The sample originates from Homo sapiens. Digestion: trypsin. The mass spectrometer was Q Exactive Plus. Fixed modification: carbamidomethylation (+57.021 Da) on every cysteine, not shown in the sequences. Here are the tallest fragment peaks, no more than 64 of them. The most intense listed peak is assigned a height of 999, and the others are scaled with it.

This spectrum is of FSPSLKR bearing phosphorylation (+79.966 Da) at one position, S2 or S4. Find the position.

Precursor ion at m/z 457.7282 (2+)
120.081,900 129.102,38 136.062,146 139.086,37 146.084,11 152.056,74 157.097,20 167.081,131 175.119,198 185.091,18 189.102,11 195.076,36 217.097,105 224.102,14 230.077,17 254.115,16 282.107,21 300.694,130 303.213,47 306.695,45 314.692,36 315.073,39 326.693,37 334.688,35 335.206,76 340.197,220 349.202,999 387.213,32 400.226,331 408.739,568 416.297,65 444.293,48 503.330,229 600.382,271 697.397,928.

y5++ at 300.694, y4 at 503.330 and y5 at 600.382 can be matched with the modification on S2, but not with it on S4. S2 is the modified position, so the peptide reads FS[Phospho]PSLKR.

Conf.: confident
Fragment matches: imm(F) (120.081), precursor-H3PO4++ (408.739), y5 (600.382), y4 (503.330), y1 (175.119), internal PS-H2O (167.081), y5++ (300.694), b2-H3PO4 (217.097), y6-H3PO4++ (335.206), y3 (416.297), y2 (303.213), b2 (315.073), internal PS-CO (157.097), internal PS (185.091)